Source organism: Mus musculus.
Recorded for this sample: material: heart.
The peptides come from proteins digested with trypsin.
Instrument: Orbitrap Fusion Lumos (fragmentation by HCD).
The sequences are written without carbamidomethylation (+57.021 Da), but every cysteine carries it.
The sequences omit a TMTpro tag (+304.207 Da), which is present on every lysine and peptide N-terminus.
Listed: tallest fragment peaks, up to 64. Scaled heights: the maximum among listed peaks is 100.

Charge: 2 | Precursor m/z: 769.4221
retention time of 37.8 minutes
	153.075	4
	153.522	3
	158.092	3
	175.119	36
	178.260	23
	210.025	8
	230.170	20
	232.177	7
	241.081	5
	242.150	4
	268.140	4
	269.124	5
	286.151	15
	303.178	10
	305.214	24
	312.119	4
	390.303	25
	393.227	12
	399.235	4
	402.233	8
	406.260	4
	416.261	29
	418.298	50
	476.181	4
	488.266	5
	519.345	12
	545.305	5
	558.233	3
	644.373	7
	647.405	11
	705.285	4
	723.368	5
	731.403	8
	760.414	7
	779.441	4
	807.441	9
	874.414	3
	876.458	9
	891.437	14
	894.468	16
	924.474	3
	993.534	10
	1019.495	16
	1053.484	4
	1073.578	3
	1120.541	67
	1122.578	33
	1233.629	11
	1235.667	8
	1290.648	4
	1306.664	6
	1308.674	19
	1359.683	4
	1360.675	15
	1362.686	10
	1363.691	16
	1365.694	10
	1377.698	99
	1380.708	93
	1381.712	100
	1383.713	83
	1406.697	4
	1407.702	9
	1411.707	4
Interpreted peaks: 175.119 y1, 303.178 y2, 416.261 y3, 545.305 y4, 644.373 y5, 731.403 y6, 891.437 y7, 1019.495 y8, 1120.541 y9, 418.298 b1, 519.345 b2, 647.405 b3, 807.441 b4, 894.468 b5, 993.534 b6, 1122.578 b7, 1235.667 b8, 158.092 y1-NH3, 286.151 y2-NH3, 399.235 y3-NH3, 874.414 y7-NH3, 876.458 b5-H2O, 390.303 a1, 779.441 a4, 760.414 precursor-H2O++, 476.181 CSVE internal, 305.214 intact tag
Possible sequences: {"ITQCSVEIQR": "99%"}
Mods: only the fixed ones
Elemental formula: C58[13C]7H113N17[15N]2O21S
Theoretical neutral mass: 1536.8255 Da
Share of listed intensity explained: 41%
Bond coverage: 9 of 9
Species: Mus musculus
Neutral mass: 1536.830 Da